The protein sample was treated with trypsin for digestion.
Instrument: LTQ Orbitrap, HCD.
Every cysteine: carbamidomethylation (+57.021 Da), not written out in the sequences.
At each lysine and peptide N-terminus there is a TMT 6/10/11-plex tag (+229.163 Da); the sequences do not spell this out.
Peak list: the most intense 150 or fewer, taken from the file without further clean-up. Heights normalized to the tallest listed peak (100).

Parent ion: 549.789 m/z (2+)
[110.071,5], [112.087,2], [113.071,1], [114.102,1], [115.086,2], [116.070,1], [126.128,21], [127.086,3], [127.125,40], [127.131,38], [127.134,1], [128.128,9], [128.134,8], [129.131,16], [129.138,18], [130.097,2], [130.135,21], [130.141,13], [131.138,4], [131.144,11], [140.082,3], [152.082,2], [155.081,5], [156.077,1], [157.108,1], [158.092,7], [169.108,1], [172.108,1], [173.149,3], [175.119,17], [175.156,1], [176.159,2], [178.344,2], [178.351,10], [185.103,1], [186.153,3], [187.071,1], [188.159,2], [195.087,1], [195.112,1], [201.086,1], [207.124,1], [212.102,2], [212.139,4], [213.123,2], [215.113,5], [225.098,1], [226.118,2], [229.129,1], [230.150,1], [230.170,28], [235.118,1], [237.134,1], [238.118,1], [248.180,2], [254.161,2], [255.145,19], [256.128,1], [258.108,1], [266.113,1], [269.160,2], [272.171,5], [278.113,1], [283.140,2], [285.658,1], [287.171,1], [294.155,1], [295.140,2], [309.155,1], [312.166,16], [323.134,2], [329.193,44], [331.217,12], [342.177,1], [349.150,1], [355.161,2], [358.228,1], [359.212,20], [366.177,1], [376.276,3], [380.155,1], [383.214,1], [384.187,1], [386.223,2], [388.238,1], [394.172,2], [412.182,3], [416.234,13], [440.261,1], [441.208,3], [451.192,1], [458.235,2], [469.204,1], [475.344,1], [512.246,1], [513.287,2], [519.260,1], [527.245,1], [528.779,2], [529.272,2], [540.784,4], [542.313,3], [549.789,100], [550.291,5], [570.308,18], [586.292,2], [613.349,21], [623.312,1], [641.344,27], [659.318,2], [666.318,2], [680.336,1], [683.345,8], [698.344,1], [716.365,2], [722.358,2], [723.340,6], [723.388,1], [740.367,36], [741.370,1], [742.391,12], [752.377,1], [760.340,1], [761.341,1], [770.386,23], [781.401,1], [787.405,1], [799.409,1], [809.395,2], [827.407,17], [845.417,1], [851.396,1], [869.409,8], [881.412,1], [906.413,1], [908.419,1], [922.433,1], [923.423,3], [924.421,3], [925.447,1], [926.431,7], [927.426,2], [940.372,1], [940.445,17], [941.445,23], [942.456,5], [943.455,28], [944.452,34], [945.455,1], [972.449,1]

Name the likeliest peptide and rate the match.
1. EGPGAEGPR: very strong, 99%

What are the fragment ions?
* 175.119 = y1
* 272.171 = y2
* 329.193 = y3
* 458.235 = y4
* 529.272 = y5
* 586.292 = y6
* 683.345 = y7
* 342.177 = y7^2
* 740.367 = y8
* 359.212 = b1
* 416.234 = b2
* 513.287 = b3
* 570.308 = b4
* 641.344 = b5
* 770.386 = b6
* 827.407 = b7
* 157.108 = y1-18
* 158.092 = y1-17
* 254.161 = y2-18
* 255.145 = y2-17
* 312.166 = y3-17
* 441.208 = y4-17
* 512.246 = y5-17
* 666.318 = y7-17
* 722.358 = y8-18
* 723.340 = y8-17
* 752.377 = b6-18
* 809.395 = b7-18
* 331.217 = a1
* 388.238 = a2
* 542.313 = a4
* 613.349 = a5
* 742.391 = a6
* 799.409 = a7
* 540.784 = parent-18^2
* 549.789 = parent^2
* 127.086 = int. GP-28
* 155.081 = int. GP
* 187.071 = int. EG
* 201.086 = int. AE
* 212.102 = int. GPG
* 226.118 = int. PGA
* 258.108 = int. GAE
* 283.140 = int. GPGA
* 355.161 = int. PGAE
* 412.182 = int. PGAEG
* 112.087 = immonium R-17
* 230.170 = intact tag
* 126.128 = reporter ion
* 127.125 = reporter ion
* 127.131 = reporter ion
* 127.134 = reporter ion
* 128.128 = reporter ion
* 128.134 = reporter ion
* 129.131 = reporter ion
* 129.138 = reporter ion
* 130.135 = reporter ion
* 130.141 = reporter ion
* 131.138 = reporter ion
* 131.144 = reporter ion
* 550.291 = parent^2 13C
* 741.370 = y8 13C